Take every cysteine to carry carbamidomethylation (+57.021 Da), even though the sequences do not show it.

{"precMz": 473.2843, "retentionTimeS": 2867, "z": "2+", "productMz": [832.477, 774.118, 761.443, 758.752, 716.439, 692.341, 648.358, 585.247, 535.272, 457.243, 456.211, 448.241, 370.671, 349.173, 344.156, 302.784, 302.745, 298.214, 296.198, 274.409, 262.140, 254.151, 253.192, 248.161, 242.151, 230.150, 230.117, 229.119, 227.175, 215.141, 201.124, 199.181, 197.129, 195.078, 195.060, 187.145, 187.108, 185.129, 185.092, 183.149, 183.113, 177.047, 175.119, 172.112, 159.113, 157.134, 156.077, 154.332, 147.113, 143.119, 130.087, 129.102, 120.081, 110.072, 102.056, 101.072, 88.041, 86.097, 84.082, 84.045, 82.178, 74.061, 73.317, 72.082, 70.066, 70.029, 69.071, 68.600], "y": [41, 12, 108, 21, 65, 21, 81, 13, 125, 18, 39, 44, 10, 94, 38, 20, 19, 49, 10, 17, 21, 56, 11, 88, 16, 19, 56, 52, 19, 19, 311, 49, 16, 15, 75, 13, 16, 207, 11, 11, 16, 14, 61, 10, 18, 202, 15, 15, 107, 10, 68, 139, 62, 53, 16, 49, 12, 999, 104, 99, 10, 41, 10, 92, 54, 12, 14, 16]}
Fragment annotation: immonium V (72.082) | immonium K-17 (84.082) | immonium L/I (86.097) | immonium D (88.041) | y1-18 (129.102) | y1-17 (130.087) | y1 (147.113) | a2 (157.134) | int SV-28 (159.113) | int LS-18 (183.113) | b2 (185.129) | int SV (187.108) | int LL-28 (199.181) | int LS (201.124) | int LL (227.175) | y2 (262.140) | b3 (298.214) | y3 (349.173) | y4 (448.241) | y5 (535.272) | y6 (648.358) | y7 (761.443) | y8 (832.477)
Peptide call: IALLSVSDK (prob. 0.99)
Modified residues: none | Precursor mass error: -0.2 ppm | Explained intensity: 69% | Bonds covered: 8 of 8 | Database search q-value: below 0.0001 | Neutral mass: 944.554 Da

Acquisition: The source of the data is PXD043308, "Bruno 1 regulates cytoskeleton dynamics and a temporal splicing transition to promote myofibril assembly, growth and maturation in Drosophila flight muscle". Source organism: Drosophila melanogaster. Enzyme used for proteolysis: trypsin. Spectra from Q Exactive HF, fragmentation method HCD.